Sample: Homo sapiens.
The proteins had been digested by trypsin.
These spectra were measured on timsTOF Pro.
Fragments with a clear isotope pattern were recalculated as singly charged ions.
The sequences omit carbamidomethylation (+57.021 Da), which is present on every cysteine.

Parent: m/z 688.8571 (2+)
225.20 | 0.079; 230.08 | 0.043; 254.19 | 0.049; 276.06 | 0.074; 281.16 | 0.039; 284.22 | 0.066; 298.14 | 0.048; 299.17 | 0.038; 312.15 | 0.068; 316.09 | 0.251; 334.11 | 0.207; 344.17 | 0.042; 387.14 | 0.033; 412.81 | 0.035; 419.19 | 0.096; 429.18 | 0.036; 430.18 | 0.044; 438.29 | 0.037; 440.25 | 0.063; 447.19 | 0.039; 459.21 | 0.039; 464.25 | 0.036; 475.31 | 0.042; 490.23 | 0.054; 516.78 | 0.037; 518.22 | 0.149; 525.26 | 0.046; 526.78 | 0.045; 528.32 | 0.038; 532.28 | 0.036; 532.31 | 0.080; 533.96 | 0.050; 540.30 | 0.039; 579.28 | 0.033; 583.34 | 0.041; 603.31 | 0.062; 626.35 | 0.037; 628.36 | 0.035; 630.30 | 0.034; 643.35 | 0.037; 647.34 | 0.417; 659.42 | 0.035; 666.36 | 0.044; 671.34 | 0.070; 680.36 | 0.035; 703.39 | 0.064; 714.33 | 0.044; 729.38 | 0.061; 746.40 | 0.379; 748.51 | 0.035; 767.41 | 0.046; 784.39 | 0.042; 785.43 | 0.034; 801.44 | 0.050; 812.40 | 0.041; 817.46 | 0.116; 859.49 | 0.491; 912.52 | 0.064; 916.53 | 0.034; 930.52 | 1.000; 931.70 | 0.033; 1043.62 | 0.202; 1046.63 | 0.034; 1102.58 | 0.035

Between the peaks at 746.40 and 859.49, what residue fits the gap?
Gap: 113.09 | Match: leucine or isoleucine (L/I) | Residue mass: 113.08

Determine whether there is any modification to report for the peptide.
Yes. Present: deamidation on N1.

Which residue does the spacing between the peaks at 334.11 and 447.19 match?
The gap comes to 113.08. The residue that fits is leucine or isoleucine (L/I), residue mass 113.08.

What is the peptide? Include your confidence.
N[Deamidated]SMIALVDNLASK (confidence 98%)

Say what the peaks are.
m/z 230.08: int DN
m/z 299.17: int NLA
m/z 334.11: b3+
m/z 419.19: a4+
m/z 429.18: b4-H2O+
m/z 447.19: b4+
m/z 490.23: a5+
m/z 518.22: b5+
m/z 532.31: y5+
m/z 630.30: y6-NH3+
m/z 647.34: y6+
m/z 729.38: y7-NH3+
m/z 746.40: y7+
m/z 859.49: y8+
m/z 930.52: y9+
m/z 1043.62: y10+